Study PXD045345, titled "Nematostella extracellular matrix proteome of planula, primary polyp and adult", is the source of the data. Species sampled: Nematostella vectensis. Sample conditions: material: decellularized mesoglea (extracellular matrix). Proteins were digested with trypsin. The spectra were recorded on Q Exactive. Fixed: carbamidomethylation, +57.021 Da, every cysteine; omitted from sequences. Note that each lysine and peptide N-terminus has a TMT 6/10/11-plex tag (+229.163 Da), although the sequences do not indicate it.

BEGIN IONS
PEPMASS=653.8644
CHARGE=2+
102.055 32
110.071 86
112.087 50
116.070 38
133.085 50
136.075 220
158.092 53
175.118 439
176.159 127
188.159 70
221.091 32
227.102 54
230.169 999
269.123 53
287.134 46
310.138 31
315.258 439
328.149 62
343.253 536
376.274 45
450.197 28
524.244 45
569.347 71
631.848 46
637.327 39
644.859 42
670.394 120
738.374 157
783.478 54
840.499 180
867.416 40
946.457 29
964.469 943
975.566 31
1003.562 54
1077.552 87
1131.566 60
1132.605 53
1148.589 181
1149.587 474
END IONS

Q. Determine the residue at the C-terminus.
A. R = arginine.

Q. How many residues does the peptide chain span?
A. Residues: 9.

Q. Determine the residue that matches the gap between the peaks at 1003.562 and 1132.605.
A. Measured gap 129.043 versus residue mass 129.043: a match to glutamate (E).

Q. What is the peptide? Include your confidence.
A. LPETLGYER (99%)

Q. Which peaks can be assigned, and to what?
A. imm. E 102.055; imm. R-NH3 112.087; imm. Y 136.075; y1-NH3 158.092; y1 175.118; int GY 221.091; int PE 227.102; cleaved tag 230.169; y2-NH3 287.134; int PET-H2O 310.138; a1 315.258; int PET 328.149; b1 343.253; y3-NH3 450.197; y4 524.244; b3 569.347; y5 637.327; p-H2O++ 644.859; b4 670.394; y6 738.374; b5 783.478; b6 840.499; y7 867.416; y8-H2O 946.457; y8 964.469; a7 975.566; b7 1003.562; b8 1132.605

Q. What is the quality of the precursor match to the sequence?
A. Expected m/z 653.8639; deviation +0.8 ppm.

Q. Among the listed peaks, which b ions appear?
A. b1, b3, b4, b5, b6, b7 and b8.